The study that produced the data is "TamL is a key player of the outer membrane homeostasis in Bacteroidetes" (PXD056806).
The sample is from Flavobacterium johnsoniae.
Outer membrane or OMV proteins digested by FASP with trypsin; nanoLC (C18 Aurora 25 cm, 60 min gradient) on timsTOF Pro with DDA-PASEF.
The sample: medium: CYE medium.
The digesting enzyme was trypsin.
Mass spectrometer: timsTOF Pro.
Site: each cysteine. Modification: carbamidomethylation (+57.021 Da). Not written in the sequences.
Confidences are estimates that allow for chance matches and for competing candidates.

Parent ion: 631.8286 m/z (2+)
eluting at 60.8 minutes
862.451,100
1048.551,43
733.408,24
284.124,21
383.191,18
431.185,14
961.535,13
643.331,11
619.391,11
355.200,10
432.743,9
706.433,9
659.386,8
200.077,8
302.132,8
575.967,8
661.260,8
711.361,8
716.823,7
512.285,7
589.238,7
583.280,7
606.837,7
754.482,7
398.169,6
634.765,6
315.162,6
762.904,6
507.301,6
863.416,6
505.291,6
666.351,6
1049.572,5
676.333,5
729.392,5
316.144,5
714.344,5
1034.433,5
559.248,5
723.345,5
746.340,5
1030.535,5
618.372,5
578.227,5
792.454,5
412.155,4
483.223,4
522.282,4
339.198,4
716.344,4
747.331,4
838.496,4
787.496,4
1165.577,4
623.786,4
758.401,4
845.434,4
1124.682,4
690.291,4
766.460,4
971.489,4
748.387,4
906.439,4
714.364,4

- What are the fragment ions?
  284.124 (b3-H2O); 302.132 (b3); 383.191 (b4-H2O); 505.291 (y5); 618.372 (y6); 733.408 (y7); 845.434 (y8-NH3); 862.451 (y8); 961.535 (y9); 1030.535 (y10-H2O); 1048.551 (y10)

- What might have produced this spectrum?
  1) DVSVEDIVSTAK: 0.99